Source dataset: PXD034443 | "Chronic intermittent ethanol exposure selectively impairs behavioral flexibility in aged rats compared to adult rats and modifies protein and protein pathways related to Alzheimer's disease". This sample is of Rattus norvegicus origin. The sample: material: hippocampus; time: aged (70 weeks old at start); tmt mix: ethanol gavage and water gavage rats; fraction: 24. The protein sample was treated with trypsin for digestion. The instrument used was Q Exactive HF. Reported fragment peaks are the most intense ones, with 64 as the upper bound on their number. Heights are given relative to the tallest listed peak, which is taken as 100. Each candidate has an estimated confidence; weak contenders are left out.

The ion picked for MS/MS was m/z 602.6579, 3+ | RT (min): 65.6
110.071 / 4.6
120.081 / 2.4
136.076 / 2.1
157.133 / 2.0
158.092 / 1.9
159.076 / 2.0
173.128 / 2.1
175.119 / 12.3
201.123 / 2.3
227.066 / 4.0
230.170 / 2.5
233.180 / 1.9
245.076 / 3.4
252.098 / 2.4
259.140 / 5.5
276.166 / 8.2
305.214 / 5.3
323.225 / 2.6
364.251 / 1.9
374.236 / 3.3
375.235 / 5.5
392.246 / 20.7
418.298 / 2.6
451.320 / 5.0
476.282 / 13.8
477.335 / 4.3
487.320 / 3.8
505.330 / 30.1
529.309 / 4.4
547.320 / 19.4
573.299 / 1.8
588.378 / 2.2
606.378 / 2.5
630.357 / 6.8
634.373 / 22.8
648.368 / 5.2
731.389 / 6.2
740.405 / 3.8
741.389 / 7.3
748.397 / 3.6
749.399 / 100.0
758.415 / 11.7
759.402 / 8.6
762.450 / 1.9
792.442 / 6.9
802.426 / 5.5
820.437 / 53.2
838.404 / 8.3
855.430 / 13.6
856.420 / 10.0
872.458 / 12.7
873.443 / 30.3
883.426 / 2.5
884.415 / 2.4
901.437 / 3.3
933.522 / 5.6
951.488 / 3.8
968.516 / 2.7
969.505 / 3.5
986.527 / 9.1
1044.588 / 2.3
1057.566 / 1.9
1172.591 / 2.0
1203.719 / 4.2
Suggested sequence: [TMTpro]-SLEDALNQ[Ammonia-loss]TATVTR
ID confidence: toss-up
Lower-ranked matches: [TMTpro]-SLEDALN[Ammonia-loss]QTATVTR [long shot]
The site of the modification is ambiguous.
Fragment matches for the leading candidate:
110.071 / 4.6 (?)
120.081 / 2.4 (?)
136.076 / 2.1 (?)
157.133 / 2.0 (?)
158.092 / 1.9 (y1-NH3)
159.076 / 2.0 (?)
173.128 / 2.1 (int TV-CO)
175.119 / 12.3 (y1)
201.123 / 2.3 (int TV)
227.066 / 4.0 (int ED-H2O)
230.170 / 2.5 (?)
233.180 / 1.9 (?)
245.076 / 3.4 (int ED)
252.098 / 2.4 (?)
259.140 / 5.5 (y2-NH3)
276.166 / 8.2 (y2)
305.214 / 5.3 (cleaved tag)
323.225 / 2.6 (?)
364.251 / 1.9 (a1)
374.236 / 3.3 (?)
375.235 / 5.5 (y3)
392.246 / 20.7 (b1)
418.298 / 2.6 (?)
451.320 / 5.0 (?)
476.282 / 13.8 (y4)
477.335 / 4.3 (a2)
487.320 / 3.8 (b2-H2O)
505.330 / 30.1 (b2)
529.309 / 4.4 (y5-H2O)
547.320 / 19.4 (y5)
573.299 / 1.8 (?)
588.378 / 2.2 (?)
606.378 / 2.5 (a3)
630.357 / 6.8 (y6-H2O)
634.373 / 22.8 (b3)
648.368 / 5.2 (y6)
731.389 / 6.2 (b4-H2O)
740.405 / 3.8 (?)
741.389 / 7.3 (y7-H2O)
748.397 / 3.6 (?)
749.399 / 100.0 (b4)
758.415 / 11.7 (?)
759.402 / 8.6 (y7)
762.450 / 1.9 (?)
792.442 / 6.9 (a5)
802.426 / 5.5 (b5-H2O)
820.437 / 53.2 (b5)
838.404 / 8.3 (?)
855.430 / 13.6 (y8-H2O)
856.420 / 10.0 (y8-NH3)
872.458 / 12.7 (?)
873.443 / 30.3 (y8)
883.426 / 2.5 (?)
884.415 / 2.4 (?)
901.437 / 3.3 (?)
933.522 / 5.6 (b6)
951.488 / 3.8 (?)
968.516 / 2.7 (y9-H2O)
969.505 / 3.5 (y9-NH3)
986.527 / 9.1 (y9)
1044.588 / 2.3 (?)
1057.566 / 1.9 (y10)
1172.591 / 2.0 (y11)
1203.719 / 4.2 (?)